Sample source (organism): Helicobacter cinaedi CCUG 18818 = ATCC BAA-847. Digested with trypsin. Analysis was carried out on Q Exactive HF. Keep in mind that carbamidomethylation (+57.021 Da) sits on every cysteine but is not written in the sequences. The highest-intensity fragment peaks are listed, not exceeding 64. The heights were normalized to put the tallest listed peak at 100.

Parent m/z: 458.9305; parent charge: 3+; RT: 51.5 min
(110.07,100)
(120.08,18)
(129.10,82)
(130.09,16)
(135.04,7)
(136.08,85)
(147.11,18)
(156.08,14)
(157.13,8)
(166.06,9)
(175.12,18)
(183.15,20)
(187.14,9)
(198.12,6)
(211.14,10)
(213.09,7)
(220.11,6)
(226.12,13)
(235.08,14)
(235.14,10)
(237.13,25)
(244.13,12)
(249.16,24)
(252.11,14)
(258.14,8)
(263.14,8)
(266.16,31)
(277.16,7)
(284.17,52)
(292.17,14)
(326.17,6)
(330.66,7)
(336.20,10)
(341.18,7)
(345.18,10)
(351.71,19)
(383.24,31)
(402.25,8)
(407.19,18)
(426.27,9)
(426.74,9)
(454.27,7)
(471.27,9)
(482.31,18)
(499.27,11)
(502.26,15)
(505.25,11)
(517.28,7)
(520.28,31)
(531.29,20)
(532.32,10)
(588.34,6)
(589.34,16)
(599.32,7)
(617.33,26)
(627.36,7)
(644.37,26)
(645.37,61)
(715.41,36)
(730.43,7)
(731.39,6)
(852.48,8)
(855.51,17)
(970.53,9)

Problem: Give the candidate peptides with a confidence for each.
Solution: LYKDPIYVVHK
Confidence: secure, 99%

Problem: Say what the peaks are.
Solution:
147.11: y1
284.17: y2
383.24: y3
482.31: y4
645.37: y5
855.51: y7
970.53: y8
277.16: b2
520.28: b4
617.33: b5
730.43: b6
129.10: y1-H2O
130.09: y1-NH3
266.16: y2-H2O
502.26: b4-H2O
599.32: b5-H2O
249.16: a2
589.34: a5
183.15: int(PI-CO)
211.14: int(PI)
213.09: int(DP)
235.14: int(YV-CO)
237.13: int(VH)
244.13: int(KD)
263.14: int(YV)
292.17: int(YK)
326.17: int(DPI)
336.20: int(VVH)
341.18: int(KDP)
407.19: int(YKD)
454.27: int(KDPI)
499.27: int(YVVH)
110.07: imm(H)
136.08: imm(Y)

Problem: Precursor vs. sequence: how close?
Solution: Expected m/z 458.9309; deviation -0.8 ppm.

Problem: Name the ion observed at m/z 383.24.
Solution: The peak at m/z 383.24 belongs to y3, i.e. the last 3 residues (VHK), charge 1+.